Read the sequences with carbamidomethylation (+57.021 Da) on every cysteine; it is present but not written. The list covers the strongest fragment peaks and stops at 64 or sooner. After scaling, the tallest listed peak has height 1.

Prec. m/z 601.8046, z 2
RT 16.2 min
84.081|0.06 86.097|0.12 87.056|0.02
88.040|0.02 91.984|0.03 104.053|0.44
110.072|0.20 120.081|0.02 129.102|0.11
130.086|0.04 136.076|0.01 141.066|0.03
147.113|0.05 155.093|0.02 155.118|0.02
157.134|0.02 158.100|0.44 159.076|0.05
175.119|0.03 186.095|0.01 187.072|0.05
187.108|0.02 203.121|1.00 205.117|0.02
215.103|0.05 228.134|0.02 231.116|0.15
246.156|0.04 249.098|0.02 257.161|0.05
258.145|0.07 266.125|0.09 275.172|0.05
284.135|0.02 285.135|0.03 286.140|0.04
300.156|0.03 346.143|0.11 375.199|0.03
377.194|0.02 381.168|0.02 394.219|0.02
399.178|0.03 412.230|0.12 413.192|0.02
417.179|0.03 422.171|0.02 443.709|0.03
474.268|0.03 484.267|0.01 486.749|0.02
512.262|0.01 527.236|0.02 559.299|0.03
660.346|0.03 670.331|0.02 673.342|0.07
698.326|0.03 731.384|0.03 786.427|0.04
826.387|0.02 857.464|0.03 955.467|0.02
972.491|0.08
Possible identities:
1. MVDALNFHQK [high, 99%]
Mods: none | Elemental formula: C53H83N15O15S | Theoretical neutral mass: 1201.5914 Da | Explained intensity: 78% | Bond coverage: 8 of 9 | From protein: Thioredoxin peroxidase (DYL72_11195, A0A191W1Y9) | Precursor neutral mass: 1201.595 Da
Ion assignments:
imm(K-NH3): 84.081
imm(L/I): 86.097
imm(N): 87.056
imm(D): 88.040
imm(M): 104.053
imm(H): 110.072
imm(F): 120.081
y1-H2O: 129.102
y1-NH3: 130.086
y1: 147.113
int(DA-CO): 159.076
int(DA): 187.072
int(VD-CO): 187.108
a2: 203.121
int(VD): 215.103
int(LN): 228.134
b2: 231.116
y2-H2O: 257.161
y2-NH3: 258.145
int(HQ): 266.125
y2: 275.172
int(FH): 285.135
int(VDA): 286.140
int(DAL): 300.156
b3: 346.143
y3-H2O: 394.219
int(NFH): 399.178
y3: 412.230
int(FHQ): 413.192
b4: 417.179
y8^2: 486.749
int(LNFH): 512.262
int(NFHQ): 527.236
y4: 559.299
y5: 673.342
y6: 786.427
y7: 857.464
y8-NH3: 955.467
y8: 972.491

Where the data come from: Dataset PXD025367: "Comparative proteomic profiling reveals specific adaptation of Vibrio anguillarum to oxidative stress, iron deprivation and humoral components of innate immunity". Taxonomy: Vibrio anguillarum. The study examines how the fish pathogen Vibrio anguillarum adapts its proteome to conditions mimicking vibriosis: growth phase, oxidative stress, iron limitation and exposure to salmon serum (complement). Cell pellets and secretomes were profiled by label-free proteomics. The proteins were cleaved with trypsin. The instrument was Q Exactive, and the fragmentation method was HCD.